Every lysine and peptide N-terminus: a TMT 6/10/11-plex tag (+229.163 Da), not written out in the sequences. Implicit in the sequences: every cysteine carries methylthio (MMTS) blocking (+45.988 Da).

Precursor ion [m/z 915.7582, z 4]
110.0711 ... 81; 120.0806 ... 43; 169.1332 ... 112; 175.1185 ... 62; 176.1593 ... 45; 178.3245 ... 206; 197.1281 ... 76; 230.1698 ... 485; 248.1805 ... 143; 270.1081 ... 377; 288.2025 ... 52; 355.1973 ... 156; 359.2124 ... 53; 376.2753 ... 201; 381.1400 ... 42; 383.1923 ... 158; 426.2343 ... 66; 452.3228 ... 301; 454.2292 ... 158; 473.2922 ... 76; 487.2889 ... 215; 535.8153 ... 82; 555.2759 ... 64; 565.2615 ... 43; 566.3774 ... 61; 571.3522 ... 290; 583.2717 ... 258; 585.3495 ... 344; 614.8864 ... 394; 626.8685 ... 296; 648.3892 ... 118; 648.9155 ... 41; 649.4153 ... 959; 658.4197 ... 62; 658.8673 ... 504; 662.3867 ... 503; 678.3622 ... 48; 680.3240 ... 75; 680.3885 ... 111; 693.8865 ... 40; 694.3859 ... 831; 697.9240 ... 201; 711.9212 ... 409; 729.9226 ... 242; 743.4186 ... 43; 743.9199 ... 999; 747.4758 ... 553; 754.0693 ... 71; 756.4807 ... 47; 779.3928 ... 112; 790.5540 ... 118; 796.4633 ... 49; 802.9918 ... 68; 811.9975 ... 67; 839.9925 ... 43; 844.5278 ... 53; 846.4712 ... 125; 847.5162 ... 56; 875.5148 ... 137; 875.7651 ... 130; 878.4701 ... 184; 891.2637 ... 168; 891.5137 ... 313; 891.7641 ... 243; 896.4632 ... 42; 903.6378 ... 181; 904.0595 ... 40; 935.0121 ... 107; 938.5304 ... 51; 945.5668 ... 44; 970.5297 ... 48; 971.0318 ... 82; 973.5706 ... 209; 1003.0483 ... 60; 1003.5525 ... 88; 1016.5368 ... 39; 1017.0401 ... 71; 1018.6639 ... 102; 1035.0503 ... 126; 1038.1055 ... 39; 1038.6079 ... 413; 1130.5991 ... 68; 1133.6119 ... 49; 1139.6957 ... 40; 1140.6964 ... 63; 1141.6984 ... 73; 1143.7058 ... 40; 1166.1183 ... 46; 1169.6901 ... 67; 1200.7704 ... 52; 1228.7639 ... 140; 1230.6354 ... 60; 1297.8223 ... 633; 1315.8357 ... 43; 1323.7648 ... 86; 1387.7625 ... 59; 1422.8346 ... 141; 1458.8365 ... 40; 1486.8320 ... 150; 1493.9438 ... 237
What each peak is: internal-PV-28 = 169.1332, internal-PV = 197.1281, tag ion = 230.1698, internal-PGD = 270.1081, b1 = 359.2124, y1 = 376.2753, internal-PGDL = 383.1923, y4^2+ = 452.3228, internal-PGDLA = 454.2292, b4^2+ = 487.2889, b5^2+ = 535.8153, y6^2+ = 566.3774, internal-PGDLAE = 583.2717, b6^2+ = 585.3495, y8-98^2+ = 649.4153, b7^2+ = 658.8673, b8^2+ = 694.3859, b9^2+ = 743.9199, y10-98^2+ = 747.4758, y3 = 790.5540, y10^2+ = 796.4633, y11-98^2+ = 811.9975, b3 = 844.5278, y12-98^2+ = 847.5162, b12^2+ = 878.4701, p-98^4+ = 891.2637, p-98^4+ isotope = 891.5137, p-98^4+ 2nd isotope = 891.7641, y4 = 903.6378, y13-98^2+ = 904.0595, b13^2+ = 935.0121, b14^2+ = 970.5297, b14^2+ isotope = 971.0318, b4 = 973.5706, y5 = 1018.6639, b15^2+ = 1035.0503, y16-98^2+ = 1038.6079, a6 = 1141.6984, b6 = 1169.6901, y7-98 = 1200.7704, y8-98 = 1297.8223, b8-64 = 1323.7648, b8 = 1387.7625, b9-64 = 1422.8346, a9 = 1458.8365, b9 = 1486.8320, y10-98 = 1493.9438
Best hit: EQKEPVM(ox)AVPGDLAEPVPS(ph)LDLGKK
ID confidence: very high, 99%
Modified residues: oxidation on M7 and phosphorylation on S19; Chemical formula: C149[13C]16H276N33[15N]4O50PS; Monoisotopic mass: 3659.0068 Da; Explained intensity: 66%; Backbone bonds with an ion: 17 of 24; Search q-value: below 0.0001; Protein: Myozenin-3 (Myoz3, Q8R4E4); Protein positions: 5-29; Organism: Mus musculus; Precursor neutral mass: 3659.004 Da; Stretches of unproven order: Q2-K3, P10-D12, P16-S19, G23-K24

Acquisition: Species sampled: Mus musculus. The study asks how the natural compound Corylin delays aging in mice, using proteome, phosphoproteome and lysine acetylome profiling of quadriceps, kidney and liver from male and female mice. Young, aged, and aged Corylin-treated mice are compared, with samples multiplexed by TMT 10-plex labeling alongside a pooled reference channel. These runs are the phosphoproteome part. Recorded for this sample: strain: C57BL/6J; material: quadriceps muscle; extract: TiO2 phosphopeptide enrichment (acetyl-lysine flow-through); sex: female; mixed groups: young, aged, aged + Corylin, pooled reference. Enzyme used for proteolysis: trypsin. The data come from Orbitrap Fusion Lumos.